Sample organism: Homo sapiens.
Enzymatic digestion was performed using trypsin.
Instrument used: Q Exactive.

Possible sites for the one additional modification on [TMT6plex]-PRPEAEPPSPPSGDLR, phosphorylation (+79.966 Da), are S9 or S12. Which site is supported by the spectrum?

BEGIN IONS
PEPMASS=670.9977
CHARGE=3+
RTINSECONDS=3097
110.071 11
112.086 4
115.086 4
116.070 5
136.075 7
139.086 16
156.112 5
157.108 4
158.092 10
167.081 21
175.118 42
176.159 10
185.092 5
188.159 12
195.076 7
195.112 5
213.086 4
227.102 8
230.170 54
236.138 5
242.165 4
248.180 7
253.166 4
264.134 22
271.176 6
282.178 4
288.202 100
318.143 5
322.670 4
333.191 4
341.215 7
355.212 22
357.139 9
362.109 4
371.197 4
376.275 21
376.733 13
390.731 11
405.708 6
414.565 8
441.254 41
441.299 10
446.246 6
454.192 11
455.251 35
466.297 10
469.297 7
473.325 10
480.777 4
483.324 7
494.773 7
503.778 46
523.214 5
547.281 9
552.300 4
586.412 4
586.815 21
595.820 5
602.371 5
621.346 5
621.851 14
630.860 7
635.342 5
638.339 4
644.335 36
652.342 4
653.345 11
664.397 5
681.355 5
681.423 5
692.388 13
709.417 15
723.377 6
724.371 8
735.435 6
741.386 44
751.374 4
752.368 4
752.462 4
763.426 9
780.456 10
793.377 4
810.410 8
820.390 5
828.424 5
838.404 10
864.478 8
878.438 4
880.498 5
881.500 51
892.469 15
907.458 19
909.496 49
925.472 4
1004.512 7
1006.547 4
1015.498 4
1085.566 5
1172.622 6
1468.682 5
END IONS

Site: S9. Peptide: [TMT6plex]-PRPEAEPPS[Phospho]PPSGDLR. A modification at S9 accounts for y5 at 547.281, y6 at 644.335 and y7 at 741.386, whereas one at S12 does not.

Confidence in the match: 0.99
Labelled peaks: 175.12 y1 | 288.20 y2 | 547.28 y5 | 644.34 y6 | 322.67 y6 2+ | 741.39 y7 | 371.20 y7 2+ | 483.32 b2 | 242.17 b2 2+ | 709.42 b4 | 355.21 b4 2+ | 780.46 b5 | 390.73 b5 2+ | 909.50 b6 | 455.25 b6 2+ | 1006.55 b7 | 503.78 b7 2+ | 552.30 b8 2+ | 157.11 y1-H2O | 158.09 y1-NH3 | 271.18 y2-NH3 | 723.38 y7-H2O | 810.41 y8-H3PO4 | 405.71 y8-H3PO4 2+ | 907.46 y9-H3PO4 | 1004.51 y10-H3PO4 | 466.30 b2-NH3 | 282.18 b3-NH3 2+ | 692.39 b4-NH3 | 763.43 b5-NH3 | 892.47 b6-NH3 | 446.25 b6-H2O 2+ | 494.77 b7-H2O 2+ | 1172.62 b9-H3PO4 | 586.82 b9-H3PO4 2+ | 635.34 b10-H3PO4 2+ | 681.42 a4 | 752.46 a5 | 881.50 a6 | 638.34 parent-H3PO4 3+ | 167.08 internal PS-H2O | 185.09 internal PS | 195.11 internal PP | 227.10 internal PE | 357.14 internal PSGD | 362.11 internal PPS[Phospho] | 454.19 internal PPSGD | 112.09 Imm-R-NH3 | 230.17 intact tag